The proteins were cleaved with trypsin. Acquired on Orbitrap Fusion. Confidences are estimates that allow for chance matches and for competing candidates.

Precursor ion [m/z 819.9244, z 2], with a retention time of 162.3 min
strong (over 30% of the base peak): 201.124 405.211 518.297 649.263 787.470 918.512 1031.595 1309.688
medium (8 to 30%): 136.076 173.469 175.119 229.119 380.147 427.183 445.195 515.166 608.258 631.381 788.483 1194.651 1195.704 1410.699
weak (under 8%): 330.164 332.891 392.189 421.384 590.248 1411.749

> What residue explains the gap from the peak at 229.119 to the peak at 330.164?
The gap is 101.045, which matches threonine (T), residue mass 101.048.

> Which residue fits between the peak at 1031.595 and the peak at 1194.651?
Between the peaks lies a gap of 163.056, matching tyrosine (Y), for which the residue mass is 163.063.

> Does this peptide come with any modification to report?
Yes, it has formylation on K8.

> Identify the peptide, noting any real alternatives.
DLTDYLMK(fo)ILTER (prob. 0.90)

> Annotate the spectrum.
ion	m/z
imm. Y	136.076
y(1)+	175.119
a(2)+	201.124
b(2)+	229.119
b(3)+	330.164
TDY internal	380.147
y(3)+	405.211
b(4)-H2O+	427.183
b(4)+	445.195
y(4)+	518.297
b(5)-H2O+	590.248
b(5)+	608.258
y(5)+	631.381
y(6)+	787.470
y(7)+	918.512
y(8)+	1031.595
y(9)+	1194.651
y(10)+	1309.688